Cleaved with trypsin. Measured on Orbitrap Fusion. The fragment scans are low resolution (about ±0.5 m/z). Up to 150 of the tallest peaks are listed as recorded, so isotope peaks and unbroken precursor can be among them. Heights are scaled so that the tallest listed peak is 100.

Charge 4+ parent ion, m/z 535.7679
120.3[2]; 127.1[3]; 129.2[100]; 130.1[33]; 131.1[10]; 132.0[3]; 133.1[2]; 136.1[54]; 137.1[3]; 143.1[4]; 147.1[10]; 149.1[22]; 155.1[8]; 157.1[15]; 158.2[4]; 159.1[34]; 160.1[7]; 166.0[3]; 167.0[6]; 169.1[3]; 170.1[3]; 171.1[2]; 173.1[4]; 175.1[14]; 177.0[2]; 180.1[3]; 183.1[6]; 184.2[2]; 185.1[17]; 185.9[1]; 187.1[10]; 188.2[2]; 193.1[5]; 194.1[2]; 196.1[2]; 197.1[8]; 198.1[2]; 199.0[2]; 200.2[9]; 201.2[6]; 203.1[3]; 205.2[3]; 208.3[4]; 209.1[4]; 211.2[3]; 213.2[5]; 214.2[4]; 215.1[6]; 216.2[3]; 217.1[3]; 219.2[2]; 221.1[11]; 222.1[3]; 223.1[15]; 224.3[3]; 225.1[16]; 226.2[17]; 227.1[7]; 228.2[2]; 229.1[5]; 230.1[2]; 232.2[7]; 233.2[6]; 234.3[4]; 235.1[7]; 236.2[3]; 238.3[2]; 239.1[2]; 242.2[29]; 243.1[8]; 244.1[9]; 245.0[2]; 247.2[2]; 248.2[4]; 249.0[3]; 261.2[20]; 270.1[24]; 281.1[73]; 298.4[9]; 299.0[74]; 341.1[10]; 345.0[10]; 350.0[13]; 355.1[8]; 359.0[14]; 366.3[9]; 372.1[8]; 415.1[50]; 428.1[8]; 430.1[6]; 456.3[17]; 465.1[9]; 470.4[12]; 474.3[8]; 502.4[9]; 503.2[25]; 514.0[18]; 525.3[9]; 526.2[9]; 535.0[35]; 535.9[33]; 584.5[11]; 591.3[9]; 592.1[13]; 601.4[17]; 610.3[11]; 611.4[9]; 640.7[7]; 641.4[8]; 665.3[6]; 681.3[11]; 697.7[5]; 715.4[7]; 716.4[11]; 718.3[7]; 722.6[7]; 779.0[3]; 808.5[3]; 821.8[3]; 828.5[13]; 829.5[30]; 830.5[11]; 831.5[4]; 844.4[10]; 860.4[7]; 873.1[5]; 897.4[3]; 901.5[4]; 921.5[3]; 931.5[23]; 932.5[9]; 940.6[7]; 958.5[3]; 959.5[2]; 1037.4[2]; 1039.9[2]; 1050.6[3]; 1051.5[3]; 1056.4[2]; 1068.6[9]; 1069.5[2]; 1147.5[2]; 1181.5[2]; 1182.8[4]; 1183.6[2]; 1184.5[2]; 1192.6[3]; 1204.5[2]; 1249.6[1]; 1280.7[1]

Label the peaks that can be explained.
m/z 147.1: y1+
m/z 261.2: y2+
m/z 610.3: y5+
m/z 681.3: y6+
m/z 844.4: y7+
m/z 931.5: y8+
m/z 1068.6: y9+
m/z 1181.5: y10+
m/z 591.3: y10++
m/z 1280.7: y11+
m/z 873.1: y14++
m/z 901.5: y15++
m/z 242.2: b2+
m/z 860.4: b7+
m/z 584.5: b15+++
m/z 129.2: y1-H2O+
m/z 244.1: y2-NH3+
m/z 225.1: b2-NH3+
m/z 136.1: imm. Y
m/z 159.1: imm. W
m/z 932.5: y8+ isotope
m/z 1069.5: y9+ isotope

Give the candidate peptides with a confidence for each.
#1 LKPGDWYVIHSYAGYENK | 99%

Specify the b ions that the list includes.
b2, b7 and b15.

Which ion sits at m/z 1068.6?
m/z 1068.6 corresponds to y9+, i.e. the last 9 residues (HSYAGYENK), charge 1+.

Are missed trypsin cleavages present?
Missed cleavages: none.

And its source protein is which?
Transcription termination/antitermination protein NusG (nusG, A0QS44), residues 85 to 102.